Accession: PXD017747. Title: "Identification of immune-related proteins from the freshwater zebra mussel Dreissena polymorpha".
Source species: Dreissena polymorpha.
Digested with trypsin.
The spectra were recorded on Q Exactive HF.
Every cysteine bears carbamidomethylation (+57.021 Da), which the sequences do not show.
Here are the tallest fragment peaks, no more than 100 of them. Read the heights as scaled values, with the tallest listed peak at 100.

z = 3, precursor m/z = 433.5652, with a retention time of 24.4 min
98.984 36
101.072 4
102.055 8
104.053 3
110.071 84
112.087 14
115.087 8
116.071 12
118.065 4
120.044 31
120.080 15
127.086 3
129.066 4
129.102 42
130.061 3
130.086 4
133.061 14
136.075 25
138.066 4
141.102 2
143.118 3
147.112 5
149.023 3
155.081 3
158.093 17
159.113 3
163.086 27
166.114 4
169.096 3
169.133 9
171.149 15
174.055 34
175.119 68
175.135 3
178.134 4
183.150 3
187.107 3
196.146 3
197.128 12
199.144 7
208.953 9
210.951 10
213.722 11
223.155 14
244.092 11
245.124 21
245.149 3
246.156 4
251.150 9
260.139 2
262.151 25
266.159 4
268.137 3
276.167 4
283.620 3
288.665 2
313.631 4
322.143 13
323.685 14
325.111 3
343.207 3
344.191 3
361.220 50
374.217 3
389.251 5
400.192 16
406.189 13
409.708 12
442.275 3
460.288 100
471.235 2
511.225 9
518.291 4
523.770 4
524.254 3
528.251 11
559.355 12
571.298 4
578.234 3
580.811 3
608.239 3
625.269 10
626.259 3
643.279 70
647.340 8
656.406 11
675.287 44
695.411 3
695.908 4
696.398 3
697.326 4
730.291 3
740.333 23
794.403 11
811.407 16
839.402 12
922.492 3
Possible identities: {"DQARGDPVVVSR": "near certain, 98%"}
Modifications: none
Theoretical neutral mass: 1297.6739 Da
Precursor mass error: -0.1 ppm
Cleavages seen: 9 of 11
Peak assignments: 175.119 y1, 262.151 y2, 361.220 y3, 460.288 y4, 559.355 y5, 656.406 y6, 244.092 b2, 471.235 b4, 528.251 b5, 643.279 b6, 322.143 b6^2, 740.333 b7, 839.402 b8, 158.093 y1-17, 245.124 y2-17, 343.207 y3-18, 344.191 y3-17, 442.275 y4-18, 511.225 b5-17, 625.269 b6-18, 626.259 b6-17, 313.631 b6-17^2, 811.407 a8, 400.192 internal ARGD, 101.072 immonium Q, 112.087 immonium R-17